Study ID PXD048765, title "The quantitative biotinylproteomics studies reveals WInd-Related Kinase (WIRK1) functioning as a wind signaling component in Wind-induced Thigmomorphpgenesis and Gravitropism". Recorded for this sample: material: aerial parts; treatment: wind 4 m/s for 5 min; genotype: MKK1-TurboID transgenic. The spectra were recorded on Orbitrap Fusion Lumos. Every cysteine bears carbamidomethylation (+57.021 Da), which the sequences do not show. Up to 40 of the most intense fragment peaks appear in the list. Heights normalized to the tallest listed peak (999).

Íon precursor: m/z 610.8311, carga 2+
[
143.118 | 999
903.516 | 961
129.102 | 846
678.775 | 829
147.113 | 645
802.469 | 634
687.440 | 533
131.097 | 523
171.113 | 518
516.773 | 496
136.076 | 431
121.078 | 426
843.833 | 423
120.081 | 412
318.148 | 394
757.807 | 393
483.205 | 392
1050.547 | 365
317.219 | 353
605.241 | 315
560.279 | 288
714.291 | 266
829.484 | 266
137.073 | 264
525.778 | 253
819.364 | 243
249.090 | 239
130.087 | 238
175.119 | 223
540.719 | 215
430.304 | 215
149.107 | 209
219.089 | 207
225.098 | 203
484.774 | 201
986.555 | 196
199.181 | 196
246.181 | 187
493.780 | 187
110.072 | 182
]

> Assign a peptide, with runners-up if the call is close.
  GIM(ox)TDGTVIAVK (very high)

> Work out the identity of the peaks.
129.102 y1-H2O | 130.087 y1-NH3 | 143.118 a2 | 147.113 y1 | 171.113 b2 | 246.181 y2 | 249.090 M(ox)T internal | 317.219 y3 | 318.148 b3 | 430.304 y4 | 493.780 y10-CH4SO++ | 516.773 y10-H2O++ | 525.778 y10++ | 687.440 y7 | 802.469 y8 | 903.516 y9 | 986.555 y10-CH4SO | 1050.547 y10

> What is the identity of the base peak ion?
The ion a2 gives the peak at m/z 143.118; it corresponds to the first 2 residues (GI), charge 1+, minus CO.

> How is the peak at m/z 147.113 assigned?
m/z 147.113: y1, the last residue (K), charge 1+.

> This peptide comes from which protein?
Probable leucine-rich repeat receptor-like serine/threonine-protein kinase At3g14840 (LRR-RLK, C0LGN2), residues 689 to 700.